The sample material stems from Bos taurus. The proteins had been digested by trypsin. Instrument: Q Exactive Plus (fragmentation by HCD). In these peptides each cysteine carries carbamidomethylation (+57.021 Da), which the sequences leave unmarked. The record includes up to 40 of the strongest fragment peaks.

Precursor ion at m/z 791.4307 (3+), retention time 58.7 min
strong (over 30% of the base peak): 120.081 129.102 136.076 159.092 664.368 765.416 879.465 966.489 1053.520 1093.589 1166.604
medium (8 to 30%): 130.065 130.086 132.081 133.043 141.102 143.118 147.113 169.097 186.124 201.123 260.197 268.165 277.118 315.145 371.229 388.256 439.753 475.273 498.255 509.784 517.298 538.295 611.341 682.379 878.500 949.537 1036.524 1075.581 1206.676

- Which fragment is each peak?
  147.11 (y1 +K), 260.20 (y2 +L), 388.26 (y3 +Q), 517.30 (y4 +E), 664.37 (y5 +F), 879.47 (y7 +SQ), 966.49 (y8 +S), 1053.52 (y9 +S), 1166.60 (y10 +L), 169.10 (b2 +AP), 268.17 (b3 +V), 765.42 (b8), 878.50 (b9 +L), 949.54 (b10 +A), 1093.59 (b12 +SG), 1206.68 (b13 +I), 129.10 (y1-H2O), 130.09 (y1-NH3), 371.23 (y3-NH3), 1075.58 (b12-H2O), 141.10 (a2), 201.12 (int(LS)), 277.12 (int(FE)), 498.26 (int(PASEL)), 611.34 (int(PASELL)), 120.08 (immonium F)

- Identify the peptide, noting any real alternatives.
  APVPASELLASGILSSSQFEQLK - secure